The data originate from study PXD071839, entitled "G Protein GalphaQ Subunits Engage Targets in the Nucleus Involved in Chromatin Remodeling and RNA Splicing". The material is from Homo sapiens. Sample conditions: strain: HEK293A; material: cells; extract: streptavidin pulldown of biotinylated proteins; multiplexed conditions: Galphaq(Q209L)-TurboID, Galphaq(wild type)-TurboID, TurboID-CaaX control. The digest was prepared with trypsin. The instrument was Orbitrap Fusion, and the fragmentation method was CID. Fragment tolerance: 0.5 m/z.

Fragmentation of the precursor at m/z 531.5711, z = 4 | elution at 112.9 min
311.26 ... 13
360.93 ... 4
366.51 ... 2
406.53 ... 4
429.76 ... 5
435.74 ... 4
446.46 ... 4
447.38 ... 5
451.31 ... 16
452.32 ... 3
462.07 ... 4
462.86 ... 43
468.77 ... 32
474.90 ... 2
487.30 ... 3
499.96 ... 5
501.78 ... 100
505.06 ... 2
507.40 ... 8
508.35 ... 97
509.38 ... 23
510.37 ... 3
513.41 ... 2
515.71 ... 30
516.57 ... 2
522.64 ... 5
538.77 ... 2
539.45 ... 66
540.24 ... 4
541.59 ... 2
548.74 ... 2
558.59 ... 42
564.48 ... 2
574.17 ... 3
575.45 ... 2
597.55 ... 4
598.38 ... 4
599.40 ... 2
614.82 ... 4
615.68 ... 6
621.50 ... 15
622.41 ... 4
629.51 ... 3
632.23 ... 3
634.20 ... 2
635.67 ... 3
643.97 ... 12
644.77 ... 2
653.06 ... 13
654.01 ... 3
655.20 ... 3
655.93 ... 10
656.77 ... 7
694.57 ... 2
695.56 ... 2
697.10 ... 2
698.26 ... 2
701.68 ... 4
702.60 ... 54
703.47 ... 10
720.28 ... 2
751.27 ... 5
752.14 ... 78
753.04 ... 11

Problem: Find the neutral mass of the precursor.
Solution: The calculation (m/z − 1.00728) × 4 returns 2122.255 Da.

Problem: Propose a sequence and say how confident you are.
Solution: {"[+304.2071]-YK[+304.2071]DMGTVVLGK[+304.2071]": "fairly high"}

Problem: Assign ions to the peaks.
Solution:
* 311.26 = y3^2
* 451.31 = y1
* 452.32 = y1 13C
* 508.35 = y2
* 509.38 = y2 13C
* 621.50 = y3
* 622.41 = y3 13C
* 643.97 = b6-H2O^2
* 653.06 = b6^2
* 702.60 = b7^2
* 752.14 = b8^2

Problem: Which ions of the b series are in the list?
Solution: b6, b7 and b8.

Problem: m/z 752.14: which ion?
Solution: The ion b8^2 gives the peak at m/z 752.14; it corresponds to the first 8 residues (YKDMGTVV), charge 2+.